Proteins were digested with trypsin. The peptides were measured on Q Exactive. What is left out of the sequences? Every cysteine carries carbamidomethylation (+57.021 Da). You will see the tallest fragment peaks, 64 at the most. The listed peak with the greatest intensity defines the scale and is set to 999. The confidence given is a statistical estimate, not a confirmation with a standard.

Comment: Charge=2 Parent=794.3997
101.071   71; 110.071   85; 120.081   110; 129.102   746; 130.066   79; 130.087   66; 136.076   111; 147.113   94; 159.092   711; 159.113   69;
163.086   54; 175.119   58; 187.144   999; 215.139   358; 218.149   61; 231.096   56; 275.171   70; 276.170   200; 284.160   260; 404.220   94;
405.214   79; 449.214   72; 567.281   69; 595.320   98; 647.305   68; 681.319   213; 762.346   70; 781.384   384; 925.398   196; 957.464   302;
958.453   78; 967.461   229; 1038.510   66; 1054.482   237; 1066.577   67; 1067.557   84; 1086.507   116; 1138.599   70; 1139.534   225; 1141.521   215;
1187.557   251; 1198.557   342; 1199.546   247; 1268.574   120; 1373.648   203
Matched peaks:
- y1 +K, 147.113
- y3 +AG, 275.171
- y4 +E, 404.220
- y5 +Y, 567.281
- y6 +N, 681.319
- y8 +YL, 957.464
- y9 +E, 1086.507
- y10 +T, 1187.557
- y12 +SV, 1373.648
- b2 +TI, 215.139
- y1-H2O, 129.102
- y1-NH3, 130.087
- b3-H2O, 284.160
- a2, 187.144
- immonium Y, 136.076
Peptide: TISVTEYLNYEAGK
Probability: 99%
Other possibilities: none in contention
Modified residues: none
Precursor mass error: +1.3 ppm
Intensity explained: 47%
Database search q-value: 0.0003
Neutral mass: 1586.785 Da
Stretches of unproven order: T1-I2, S3-V4, Y7-L8, A12-G13